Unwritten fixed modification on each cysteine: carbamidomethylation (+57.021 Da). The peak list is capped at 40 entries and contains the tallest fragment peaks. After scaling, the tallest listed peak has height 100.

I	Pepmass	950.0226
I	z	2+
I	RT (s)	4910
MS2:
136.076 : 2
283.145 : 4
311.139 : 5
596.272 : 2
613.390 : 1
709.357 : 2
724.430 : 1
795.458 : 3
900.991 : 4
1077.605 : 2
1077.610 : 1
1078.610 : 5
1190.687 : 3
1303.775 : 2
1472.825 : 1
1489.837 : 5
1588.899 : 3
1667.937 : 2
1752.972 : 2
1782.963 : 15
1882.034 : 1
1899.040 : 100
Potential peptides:
1. FYVGEIIGKRGIIGYDV [90%]
PTMs: none | Molecular formula: C90H139N21O24 | Theoretical neutral mass: 1898.0302 Da | Backbone bonds with an ion: 5 of 16 | Source protein: ATP synthase F(0) complex subunit g, mitochondrial (ATP5MG, O75964) | Location: 87-103
Ions assigned:
136.076 Y immonium
283.145 a2
311.139 b2
596.272 b5
709.357 b6
1077.605 y10
1190.687 y11
1303.775 y12
1489.837 y14
1588.899 y15
1899.040 precursor

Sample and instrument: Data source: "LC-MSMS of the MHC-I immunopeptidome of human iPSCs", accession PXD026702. The sample was sourced from Homo sapiens. Sample details: strain: Fibro-iPSC; material: cells; treatment: untreated; extract: MHC class I immunoprecipitation (W6/32). Peptides analyzed as is, no protease digest. The instrument was Q Exactive HF.